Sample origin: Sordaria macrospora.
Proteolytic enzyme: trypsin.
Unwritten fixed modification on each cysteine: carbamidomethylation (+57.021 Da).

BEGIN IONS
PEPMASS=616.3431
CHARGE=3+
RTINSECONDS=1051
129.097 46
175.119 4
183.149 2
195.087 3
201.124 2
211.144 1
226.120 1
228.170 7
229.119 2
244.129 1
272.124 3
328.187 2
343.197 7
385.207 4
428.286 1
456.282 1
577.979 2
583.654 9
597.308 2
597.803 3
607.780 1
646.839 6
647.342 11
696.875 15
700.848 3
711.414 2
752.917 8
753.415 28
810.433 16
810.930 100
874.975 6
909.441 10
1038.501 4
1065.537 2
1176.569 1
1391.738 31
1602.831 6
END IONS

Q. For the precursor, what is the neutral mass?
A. 1846.007 Da, from (m/z − 1.00728) × 3.

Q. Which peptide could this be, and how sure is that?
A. {"VKDIVVQRPYTASSQR": "firm, 99%"}

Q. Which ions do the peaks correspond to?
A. y1 175.119 | b2-NH3 211.144 | b2 228.170 | internal-DIV 328.187 | b3 343.197 | a4 428.286 | b4 456.282 | y10++ 597.308 | y11++ 646.839 | y13++ 752.917 | y14++ 810.433 | y8 909.441 | y9 1065.537 | y10-NH3 1176.569 | y12 1391.738 | y14-NH3 1602.831

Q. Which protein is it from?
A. Uncharacterized protein (SMACR_01546, A0A8S9A0V1), residues 273 to 288.

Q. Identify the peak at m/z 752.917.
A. m/z 752.917: y13++, the last 13 residues (IVVQRPYTASSQR), charge 2+.

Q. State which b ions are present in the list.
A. b2, b3 and b4.

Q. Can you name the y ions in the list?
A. y1, y8, y9, y10, y11, y12, y13 and y14.